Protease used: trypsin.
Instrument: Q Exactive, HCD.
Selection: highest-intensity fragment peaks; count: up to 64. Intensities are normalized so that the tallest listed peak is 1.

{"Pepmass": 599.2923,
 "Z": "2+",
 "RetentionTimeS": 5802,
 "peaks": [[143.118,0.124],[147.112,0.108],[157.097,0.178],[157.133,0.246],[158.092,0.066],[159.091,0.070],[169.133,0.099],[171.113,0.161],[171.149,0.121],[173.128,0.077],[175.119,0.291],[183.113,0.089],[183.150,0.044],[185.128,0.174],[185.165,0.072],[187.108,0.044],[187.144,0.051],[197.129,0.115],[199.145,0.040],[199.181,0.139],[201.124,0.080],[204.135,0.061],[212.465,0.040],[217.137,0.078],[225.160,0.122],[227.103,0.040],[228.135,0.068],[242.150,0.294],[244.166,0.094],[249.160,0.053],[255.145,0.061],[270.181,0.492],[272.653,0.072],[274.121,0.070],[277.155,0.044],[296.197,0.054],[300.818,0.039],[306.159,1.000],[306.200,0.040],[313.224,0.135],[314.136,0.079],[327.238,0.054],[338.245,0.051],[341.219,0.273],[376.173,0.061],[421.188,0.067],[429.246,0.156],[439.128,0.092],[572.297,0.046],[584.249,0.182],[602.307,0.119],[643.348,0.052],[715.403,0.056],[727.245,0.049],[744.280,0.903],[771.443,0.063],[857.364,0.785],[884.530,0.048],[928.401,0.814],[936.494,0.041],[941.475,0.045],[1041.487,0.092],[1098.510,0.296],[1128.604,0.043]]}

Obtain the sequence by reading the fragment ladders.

The precursor ion (m/z 599.2923, charge 2+) has a neutral mass of 1196.570 Da.

The y ions, taken from the C-terminus, build up from water plus a proton (19.018):
y1 175.119: +156.101 = R
y2 306.159: +131.040 = M
y3 421.188: +115.029 = D
y4 584.249: +163.061 = Y
y5 744.280: +160.031 = C(+57.02)
y6 857.364: +113.084 = L/I
y7 928.401: +71.037 = A
y8 1041.487: +113.086 = L/I
y9 1098.510: +57.023 = G
MH+ exceeds the last y ion by 99.07, corresponding to V

b ions, from the N-terminus, starting at a proton (1.007):
b 157.097: +156.090 = a gap that fits R, or G + V (order open)
b 270.181: +113.084 = L/I
b 341.219: +71.038 = A

The assignment is VGLAIC[Carbamidomethyl]YDMR, and calculation gives its mass as 1196.568 Da. The masses do not tell L from I, so that choice is not read from the ladders.

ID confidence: 99%
Fragment matches:
mz,ion
143.118,internal-GL-CO
157.097,b2
157.133,internal-LA-CO
158.092,y1-NH3
171.113,internal-GL
175.119,y1
185.128,internal-LA
242.150,internal-GLA
270.181,b3
274.121,internal-IC[Carbamidomethyl]
306.159,y2
313.224,a4
341.219,b4
421.188,y3
439.128,internal-C[Carbamidomethyl]YD
584.249,y4
744.280,y5
857.364,y6
928.401,y7
1041.487,y8
1098.510,y9